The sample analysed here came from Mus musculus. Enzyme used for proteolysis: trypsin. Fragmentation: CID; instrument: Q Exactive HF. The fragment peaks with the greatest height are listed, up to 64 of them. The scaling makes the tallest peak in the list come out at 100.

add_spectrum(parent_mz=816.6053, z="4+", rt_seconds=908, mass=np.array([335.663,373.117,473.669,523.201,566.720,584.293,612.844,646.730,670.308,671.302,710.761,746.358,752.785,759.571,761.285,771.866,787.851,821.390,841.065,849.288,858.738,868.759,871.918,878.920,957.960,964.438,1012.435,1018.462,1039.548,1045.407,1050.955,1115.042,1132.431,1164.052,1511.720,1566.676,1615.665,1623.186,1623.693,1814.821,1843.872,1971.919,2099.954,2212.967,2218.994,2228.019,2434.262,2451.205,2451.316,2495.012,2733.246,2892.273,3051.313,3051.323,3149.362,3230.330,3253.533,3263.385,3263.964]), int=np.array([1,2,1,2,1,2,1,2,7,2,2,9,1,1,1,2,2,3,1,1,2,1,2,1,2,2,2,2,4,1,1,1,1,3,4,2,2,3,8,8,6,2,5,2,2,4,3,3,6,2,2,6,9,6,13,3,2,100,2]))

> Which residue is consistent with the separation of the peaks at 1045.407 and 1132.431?
Delta = 87.024; match: serine (S) (residue mass 87.032).

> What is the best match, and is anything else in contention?
DPC[+57.0215]C[+57.0215]C[+57.0215]RPVSC[+57.0215]QTTVC[+57.0215]RPVTC[+57.0215]VPHC[+57.0215]TR - 0.99

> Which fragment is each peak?
670.31,y5
335.66,y5^2
771.87,y12^2
821.39,y13^2
871.92,y14^2
1843.87,y15
1971.92,y16
2218.99,y18
964.44,y23^3
3051.31,y24
373.12,b3
849.29,b6
473.67,b7^2
1045.41,b8
523.20,b8^2
1132.43,b9
566.72,b9^2
646.73,b10^2
710.76,b11^2
761.29,b12^2
2495.01,b20
1012.44,y8-18
752.79,b12-17^2
3263.39,p

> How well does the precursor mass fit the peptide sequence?
Expected m/z 816.6024; deviation +3.6 ppm.